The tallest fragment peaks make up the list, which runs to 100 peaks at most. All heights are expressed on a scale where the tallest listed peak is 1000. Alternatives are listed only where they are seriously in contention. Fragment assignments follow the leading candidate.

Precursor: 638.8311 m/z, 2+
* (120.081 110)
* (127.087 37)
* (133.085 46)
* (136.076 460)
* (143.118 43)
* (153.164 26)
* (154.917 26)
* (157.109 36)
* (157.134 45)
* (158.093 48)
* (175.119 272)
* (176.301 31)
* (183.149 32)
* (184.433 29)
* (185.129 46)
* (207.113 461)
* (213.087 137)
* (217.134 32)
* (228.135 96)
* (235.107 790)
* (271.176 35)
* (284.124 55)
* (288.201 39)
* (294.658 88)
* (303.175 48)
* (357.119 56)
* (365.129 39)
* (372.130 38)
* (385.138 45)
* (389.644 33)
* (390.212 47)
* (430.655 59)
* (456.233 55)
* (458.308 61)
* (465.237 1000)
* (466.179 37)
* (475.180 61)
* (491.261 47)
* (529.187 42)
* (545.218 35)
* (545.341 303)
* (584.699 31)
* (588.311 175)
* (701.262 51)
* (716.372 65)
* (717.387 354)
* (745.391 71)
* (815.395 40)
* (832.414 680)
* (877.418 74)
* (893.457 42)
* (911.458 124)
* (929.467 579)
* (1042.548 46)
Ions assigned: {"175.119": "y1 +R", "288.201": "y2 +I", "458.308": "y4 +GI", "545.341": "y5 +S", "717.387": "y7 +GD", "832.414": "y8 +N[Deamidated]", "929.467": "y9 +P", "465.237": "y9^2", "1042.548": "y10 +L", "235.107": "b2 +YA", "157.109": "y1-18", "158.093": "y1-17", "271.176": "y2-17", "815.395": "y8-17", "911.458": "y9-18", "456.233": "y9-18^2", "207.113": "a2", "157.134": "int(AL-28)", "185.129": "int(AL)", "213.087": "int(PN[Deamidated])", "529.187": "int(PN[Deamidated]GDSG)", "136.076": "imm. Y"}
Hits:
1. YALPN[Deamidated]GDSGIIR, 0.99
Mods: deamidation on N5 | Calculated monoisotopic mass: 1275.6459 Da | Matched intensity: 77% | Cleavages seen: 8 of 11 | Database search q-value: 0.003 | From protein: Coatomer subunit alpha (PTSG_00437, F2TWH1) | Position in protein: 549-560 | Species: Salpingoeca rosetta | Observed mass: 1275.648 Da | Residues whose order the peaks leave open: Y1-A2, G6-D7, G9-I10

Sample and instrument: Digestion of the proteins employed trypsin.